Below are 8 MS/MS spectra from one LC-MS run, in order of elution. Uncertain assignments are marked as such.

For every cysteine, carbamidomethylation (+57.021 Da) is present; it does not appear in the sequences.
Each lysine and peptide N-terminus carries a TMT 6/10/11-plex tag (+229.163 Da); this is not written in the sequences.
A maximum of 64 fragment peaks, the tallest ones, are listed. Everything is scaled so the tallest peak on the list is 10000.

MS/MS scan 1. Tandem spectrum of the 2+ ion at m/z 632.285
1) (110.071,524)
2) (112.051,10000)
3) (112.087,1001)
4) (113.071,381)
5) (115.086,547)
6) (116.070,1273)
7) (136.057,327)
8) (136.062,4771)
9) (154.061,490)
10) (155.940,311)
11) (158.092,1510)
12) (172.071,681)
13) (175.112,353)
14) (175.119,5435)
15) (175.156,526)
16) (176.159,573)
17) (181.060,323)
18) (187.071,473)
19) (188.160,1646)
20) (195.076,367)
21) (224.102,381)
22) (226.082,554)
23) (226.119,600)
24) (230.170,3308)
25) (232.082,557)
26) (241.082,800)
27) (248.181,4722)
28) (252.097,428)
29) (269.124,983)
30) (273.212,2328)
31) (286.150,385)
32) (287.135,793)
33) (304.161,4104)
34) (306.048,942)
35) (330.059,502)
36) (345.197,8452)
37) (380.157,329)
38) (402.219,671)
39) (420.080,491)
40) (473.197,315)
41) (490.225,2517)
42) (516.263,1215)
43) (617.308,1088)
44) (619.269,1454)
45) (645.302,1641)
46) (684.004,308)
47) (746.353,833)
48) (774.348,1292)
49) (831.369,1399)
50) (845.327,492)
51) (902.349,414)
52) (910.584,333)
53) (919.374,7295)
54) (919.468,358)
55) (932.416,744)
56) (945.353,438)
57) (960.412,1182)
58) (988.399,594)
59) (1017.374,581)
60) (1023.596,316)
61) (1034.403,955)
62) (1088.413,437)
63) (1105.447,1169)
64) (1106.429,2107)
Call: N(deam)GNEEGEER (almost certain)
Modified residues: deamidation on N1
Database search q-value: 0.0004
Fragment assignments:
112.087: immonium R-NH3
158.092: y1-NH3
172.071: GN internal
175.119: y1
187.071: EG internal
230.170: cleaved tag
286.150: y2-H2O
287.135: y2-NH3
304.161: y2
345.197: b1
402.219: b2
473.197: y4-NH3
490.225: y4
516.263: b3
617.308: a4
619.269: y5
645.302: b4
746.353: a5
774.348: b5
831.369: b6
845.327: y7-NH3
902.349: y8-NH3
919.374: y8
932.416: a7
960.412: b7

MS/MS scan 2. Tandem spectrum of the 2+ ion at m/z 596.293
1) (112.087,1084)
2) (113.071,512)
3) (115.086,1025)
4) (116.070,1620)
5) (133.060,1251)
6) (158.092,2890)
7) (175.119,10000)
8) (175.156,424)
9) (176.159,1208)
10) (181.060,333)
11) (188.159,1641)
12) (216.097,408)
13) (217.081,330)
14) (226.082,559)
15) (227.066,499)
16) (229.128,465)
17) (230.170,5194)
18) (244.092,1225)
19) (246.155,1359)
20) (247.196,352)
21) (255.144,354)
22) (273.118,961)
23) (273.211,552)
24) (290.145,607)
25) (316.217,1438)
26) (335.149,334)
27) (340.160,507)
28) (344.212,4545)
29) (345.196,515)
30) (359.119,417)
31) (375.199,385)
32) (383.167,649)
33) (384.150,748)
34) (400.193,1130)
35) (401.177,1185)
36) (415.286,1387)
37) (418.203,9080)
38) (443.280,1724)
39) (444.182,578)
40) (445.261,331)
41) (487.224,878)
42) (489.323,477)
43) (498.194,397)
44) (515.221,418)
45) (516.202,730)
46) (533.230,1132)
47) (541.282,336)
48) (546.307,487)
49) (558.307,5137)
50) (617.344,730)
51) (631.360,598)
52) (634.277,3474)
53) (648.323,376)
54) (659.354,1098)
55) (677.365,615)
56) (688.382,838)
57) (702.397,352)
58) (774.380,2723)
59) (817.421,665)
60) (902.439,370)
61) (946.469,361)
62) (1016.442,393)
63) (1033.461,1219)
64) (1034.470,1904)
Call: NVDTN(deam)QDR (almost certain)
Modified residues: deamidation on N5
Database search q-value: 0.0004
Fragment assignments:
112.087: immonium R-NH3
158.092: y1-NH3
175.119: y1
216.097: N(deam)Q-CO internal
217.081: DT internal
230.170: cleaved tag
244.092: N(deam)Q internal
273.118: y2-NH3
290.145: y2
316.217: a1
344.212: b1
359.119: N(deam)QD internal
400.193: y3-H2O
401.177: y3-NH3
415.286: a2
418.203: y3
443.280: b2
515.221: y4-H2O
516.202: y4-NH3
533.230: y4
541.282: b3-NH3
558.307: b3
631.360: a4
634.277: y5
659.354: b4
774.380: b5
902.439: b6

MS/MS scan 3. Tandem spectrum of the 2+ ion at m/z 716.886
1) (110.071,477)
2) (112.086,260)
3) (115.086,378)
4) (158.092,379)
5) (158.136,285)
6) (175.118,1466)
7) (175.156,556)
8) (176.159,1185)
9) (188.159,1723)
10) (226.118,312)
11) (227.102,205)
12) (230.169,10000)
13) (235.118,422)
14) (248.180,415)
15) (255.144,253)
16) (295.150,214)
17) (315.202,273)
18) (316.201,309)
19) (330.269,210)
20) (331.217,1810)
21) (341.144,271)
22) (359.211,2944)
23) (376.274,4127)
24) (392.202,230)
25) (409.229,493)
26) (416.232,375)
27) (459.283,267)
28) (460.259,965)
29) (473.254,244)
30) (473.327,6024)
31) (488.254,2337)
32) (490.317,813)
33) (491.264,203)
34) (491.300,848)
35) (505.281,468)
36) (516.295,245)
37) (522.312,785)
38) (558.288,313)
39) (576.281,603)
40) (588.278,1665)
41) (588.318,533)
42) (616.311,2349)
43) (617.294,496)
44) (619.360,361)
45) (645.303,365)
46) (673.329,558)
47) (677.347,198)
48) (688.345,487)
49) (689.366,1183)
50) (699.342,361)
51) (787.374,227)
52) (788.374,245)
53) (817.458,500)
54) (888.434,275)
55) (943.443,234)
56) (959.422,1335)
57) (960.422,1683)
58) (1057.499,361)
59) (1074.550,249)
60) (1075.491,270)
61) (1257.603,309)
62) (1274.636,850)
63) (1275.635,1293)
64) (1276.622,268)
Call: EEQTPQN(deam)K (more likely than not); EEQTPQ(deam)NK (less likely)
Fragment assignments (first sequence):
230.169: cleaved tag
331.217: a1
341.144: PQN(deam) internal
359.211: b1
376.274: y1
409.229: y5++
460.259: a2
488.254: b2
491.300: y2
588.318: a3
616.311: b3
619.360: y3
699.342: b4-H2O
817.458: y5
1057.499: b7
1074.550: y7

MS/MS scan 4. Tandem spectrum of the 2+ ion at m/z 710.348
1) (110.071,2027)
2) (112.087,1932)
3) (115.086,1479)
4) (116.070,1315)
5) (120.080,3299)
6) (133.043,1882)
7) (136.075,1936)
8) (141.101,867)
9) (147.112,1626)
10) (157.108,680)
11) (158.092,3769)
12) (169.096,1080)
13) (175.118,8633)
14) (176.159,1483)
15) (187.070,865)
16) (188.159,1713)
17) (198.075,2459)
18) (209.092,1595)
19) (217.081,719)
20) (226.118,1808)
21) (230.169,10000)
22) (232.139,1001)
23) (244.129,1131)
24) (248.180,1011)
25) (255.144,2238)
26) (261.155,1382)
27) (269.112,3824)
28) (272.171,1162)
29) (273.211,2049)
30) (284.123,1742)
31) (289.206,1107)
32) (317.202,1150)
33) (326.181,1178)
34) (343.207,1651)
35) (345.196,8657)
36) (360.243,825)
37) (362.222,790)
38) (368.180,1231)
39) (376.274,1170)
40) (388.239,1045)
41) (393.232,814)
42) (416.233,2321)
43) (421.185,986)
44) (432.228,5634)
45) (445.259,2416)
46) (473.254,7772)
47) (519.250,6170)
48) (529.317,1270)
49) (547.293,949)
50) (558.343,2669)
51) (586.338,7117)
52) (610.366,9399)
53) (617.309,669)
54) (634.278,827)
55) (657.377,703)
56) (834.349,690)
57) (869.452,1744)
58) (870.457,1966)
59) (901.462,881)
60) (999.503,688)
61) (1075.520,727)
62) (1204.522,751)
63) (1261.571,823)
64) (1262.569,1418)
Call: DALGAQ(deam)N(deam)ASGER (almost certain)
Modified residues: deamidation on Q6 and deamidation on N7
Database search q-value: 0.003
Fragment assignments:
112.087: immonium R-NH3
157.108: y1-H2O
158.092: y1-NH3
175.118: y1
230.169: cleaved tag
317.202: a1
345.196: b1
388.239: a2
416.233: b2
519.250: y5
529.317: b3
558.343: a4
586.338: b4
634.278: y6
657.377: b5
834.349: y8

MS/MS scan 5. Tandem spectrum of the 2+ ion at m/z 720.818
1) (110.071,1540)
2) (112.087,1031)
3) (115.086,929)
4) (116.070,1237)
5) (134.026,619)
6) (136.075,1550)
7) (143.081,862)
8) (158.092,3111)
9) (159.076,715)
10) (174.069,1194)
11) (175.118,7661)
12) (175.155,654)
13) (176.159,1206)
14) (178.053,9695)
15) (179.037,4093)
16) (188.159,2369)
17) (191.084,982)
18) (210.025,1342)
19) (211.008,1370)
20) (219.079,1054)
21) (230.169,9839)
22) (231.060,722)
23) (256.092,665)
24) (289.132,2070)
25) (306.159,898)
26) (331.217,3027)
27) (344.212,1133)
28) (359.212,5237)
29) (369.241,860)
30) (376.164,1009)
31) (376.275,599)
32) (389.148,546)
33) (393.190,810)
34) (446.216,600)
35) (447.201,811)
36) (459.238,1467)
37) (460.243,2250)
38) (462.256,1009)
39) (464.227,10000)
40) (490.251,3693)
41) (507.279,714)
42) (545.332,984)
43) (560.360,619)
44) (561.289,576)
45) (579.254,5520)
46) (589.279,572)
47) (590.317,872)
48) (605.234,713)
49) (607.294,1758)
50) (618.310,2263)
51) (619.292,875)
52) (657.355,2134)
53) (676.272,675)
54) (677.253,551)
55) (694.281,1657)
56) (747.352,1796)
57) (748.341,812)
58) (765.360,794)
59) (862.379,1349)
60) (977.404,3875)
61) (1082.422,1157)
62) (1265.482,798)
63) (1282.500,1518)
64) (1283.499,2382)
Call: EMQEN(deam)DASMR (almost certain)
Modified residues: deamidation on N5
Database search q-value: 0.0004
Fragment assignments:
112.087: immonium R-NH3
158.092: y1-NH3
159.076: AS internal
175.118: y1
191.084: SM-CO internal
219.079: SM internal
230.169: cleaved tag
231.060: N(deam)D internal
289.132: y2-NH3
306.159: y2
331.217: a1
359.212: b1
376.164: y3-NH3
389.148: MQE internal
393.190: y3
446.216: y4-H2O
447.201: y4-NH3
462.256: a2
464.227: y4
490.251: b2
579.254: y5
590.317: a3
618.310: b3
676.272: y6-H2O
677.253: y6-NH3
694.281: y6
747.352: b4
862.379: b5
977.404: b6
1082.422: y9

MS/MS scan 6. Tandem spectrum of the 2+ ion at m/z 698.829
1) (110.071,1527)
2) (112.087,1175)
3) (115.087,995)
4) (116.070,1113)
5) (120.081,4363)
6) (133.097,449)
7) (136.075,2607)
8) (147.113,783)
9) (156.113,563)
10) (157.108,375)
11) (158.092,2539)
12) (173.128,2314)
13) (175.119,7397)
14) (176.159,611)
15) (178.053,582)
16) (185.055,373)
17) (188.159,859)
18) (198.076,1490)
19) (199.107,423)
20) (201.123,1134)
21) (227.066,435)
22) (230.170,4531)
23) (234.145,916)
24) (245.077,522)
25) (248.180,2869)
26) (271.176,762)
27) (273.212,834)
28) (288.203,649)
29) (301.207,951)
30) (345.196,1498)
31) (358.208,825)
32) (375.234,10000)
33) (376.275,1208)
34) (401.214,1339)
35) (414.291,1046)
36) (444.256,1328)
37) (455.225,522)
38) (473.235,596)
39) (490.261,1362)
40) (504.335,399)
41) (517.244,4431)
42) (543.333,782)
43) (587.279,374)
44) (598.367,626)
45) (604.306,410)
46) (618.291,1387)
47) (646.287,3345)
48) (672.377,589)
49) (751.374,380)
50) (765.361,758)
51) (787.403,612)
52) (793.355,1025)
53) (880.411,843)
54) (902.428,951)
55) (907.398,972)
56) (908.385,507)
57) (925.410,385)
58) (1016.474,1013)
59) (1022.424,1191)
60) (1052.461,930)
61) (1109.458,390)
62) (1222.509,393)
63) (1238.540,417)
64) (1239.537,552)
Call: DGDEFNN(deam)SIR (almost certain)
Modified residues: deamidation on N7
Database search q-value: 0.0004
Fragment assignments:
112.087: immonium R-NH3
120.081: immonium F
157.108: y1-H2O
158.092: y1-NH3
173.128: SI-CO internal
175.119: y1
201.123: SI internal
227.066: DE-H2O internal
230.170: cleaved tag
245.077: DE internal
271.176: y2-NH3
288.203: y2
345.196: b1
358.208: y3-NH3
375.234: y3
473.235: y4-NH3
490.261: y4
517.244: b3
587.279: y5-NH3
604.306: y5
618.291: a4
646.287: b4
751.374: y6
765.361: a5
793.355: b5
880.411: y7
907.398: b6
1022.424: b7
1052.461: y9
1109.458: b8

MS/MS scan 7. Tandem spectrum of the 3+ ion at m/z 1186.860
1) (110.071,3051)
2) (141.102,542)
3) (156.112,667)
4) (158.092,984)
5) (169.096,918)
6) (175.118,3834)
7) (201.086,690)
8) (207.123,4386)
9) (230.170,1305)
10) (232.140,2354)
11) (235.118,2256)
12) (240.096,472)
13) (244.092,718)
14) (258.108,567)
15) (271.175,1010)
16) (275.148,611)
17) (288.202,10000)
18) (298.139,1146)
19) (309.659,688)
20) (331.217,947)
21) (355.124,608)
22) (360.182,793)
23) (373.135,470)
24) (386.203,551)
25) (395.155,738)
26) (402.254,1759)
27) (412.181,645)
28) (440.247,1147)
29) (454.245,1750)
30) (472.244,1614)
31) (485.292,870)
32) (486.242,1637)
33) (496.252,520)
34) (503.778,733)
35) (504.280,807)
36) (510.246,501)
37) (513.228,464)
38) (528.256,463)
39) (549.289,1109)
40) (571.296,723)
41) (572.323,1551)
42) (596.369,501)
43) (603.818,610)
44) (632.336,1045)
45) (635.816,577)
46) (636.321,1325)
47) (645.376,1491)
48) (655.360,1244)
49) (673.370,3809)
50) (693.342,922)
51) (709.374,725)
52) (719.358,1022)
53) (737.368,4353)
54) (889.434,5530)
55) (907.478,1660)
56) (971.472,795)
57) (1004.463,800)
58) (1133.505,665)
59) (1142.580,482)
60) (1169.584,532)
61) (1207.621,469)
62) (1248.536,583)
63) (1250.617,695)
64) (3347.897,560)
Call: TAM(ox)STPHVAEPAENEQDEQDEN(deam)GAEASADLR (almost certain)
Modified residues: oxidation on M3 and deamidation on N22
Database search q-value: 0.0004
Fragment assignments:
110.071: immonium H
141.102: PA-CO internal
158.092: y1-NH3
169.096: PA internal
175.118: y1
201.086: AE internal
207.123: PH-CO internal
230.170: cleaved tag
235.118: PH internal
240.096: EQ-H2O internal
244.092: EN internal
258.108: EQ internal
271.175: y2-NH3
288.202: y2
298.139: AEP internal
331.217: b1
355.124: ENE-H2O internal
373.135: ENE internal
386.203: y3-NH3
402.254: b2
412.181: PAEN internal
485.292: b3-CH4SO
486.242: b7++
549.289: b3
571.296: b9++
572.323: b4-CH4SO
632.336: y6
635.816: b10++
636.321: b4
673.370: b5-CH4SO
709.374: a5
719.358: b5-H2O
737.368: b5
889.434: y9
907.478: b7-CH4SO
971.472: b7
1004.463: y10
1133.505: y11
1248.536: y12

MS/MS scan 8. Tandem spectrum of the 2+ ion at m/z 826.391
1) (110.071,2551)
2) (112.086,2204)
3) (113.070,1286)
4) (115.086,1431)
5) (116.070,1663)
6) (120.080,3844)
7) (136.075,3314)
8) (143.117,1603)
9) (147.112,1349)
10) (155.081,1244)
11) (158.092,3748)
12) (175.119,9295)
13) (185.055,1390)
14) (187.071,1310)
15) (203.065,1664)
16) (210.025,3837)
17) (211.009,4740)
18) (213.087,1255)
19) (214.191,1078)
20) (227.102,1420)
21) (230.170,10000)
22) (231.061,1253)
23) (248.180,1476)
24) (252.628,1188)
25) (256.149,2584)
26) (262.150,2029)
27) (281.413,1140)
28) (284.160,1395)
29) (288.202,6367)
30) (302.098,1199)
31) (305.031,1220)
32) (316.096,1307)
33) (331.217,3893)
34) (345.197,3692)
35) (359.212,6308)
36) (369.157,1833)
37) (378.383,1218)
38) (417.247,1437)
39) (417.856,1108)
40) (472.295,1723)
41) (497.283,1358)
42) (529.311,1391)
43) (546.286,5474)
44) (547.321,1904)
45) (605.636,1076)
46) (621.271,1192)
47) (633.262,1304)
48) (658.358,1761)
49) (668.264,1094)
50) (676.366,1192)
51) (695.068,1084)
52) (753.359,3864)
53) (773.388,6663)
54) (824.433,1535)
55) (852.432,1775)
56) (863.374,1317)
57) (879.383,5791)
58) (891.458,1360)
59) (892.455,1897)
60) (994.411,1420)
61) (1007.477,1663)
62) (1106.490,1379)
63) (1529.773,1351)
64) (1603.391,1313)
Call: ELGEN(deam)MSDEELR (almost certain)
Modified residues: deamidation on N5
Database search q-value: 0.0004
Fragment assignments:
112.086: immonium R-NH3
158.092: y1-NH3
175.119: y1
230.170: cleaved tag
288.202: y2
302.098: GEN(deam) internal
331.217: a1
359.212: b1
417.247: y3
472.295: b2
529.311: b3
546.286: y4
658.358: b4
773.388: b5
879.383: y7
994.411: y8
1106.490: b8

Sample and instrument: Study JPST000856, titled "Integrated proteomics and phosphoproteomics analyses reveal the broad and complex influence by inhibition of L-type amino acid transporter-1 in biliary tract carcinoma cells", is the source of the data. Sampled organism(s): Homo sapiens. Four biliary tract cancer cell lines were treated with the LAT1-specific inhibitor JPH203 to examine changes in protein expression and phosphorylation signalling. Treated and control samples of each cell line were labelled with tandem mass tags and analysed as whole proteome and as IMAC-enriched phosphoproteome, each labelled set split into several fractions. Recorded for this sample: strain: KKU-100; material: biliary tract cancer cells; extract: whole proteome. Digestion: trypsin. The mass spectrometer used for acquisition was Q Exactive.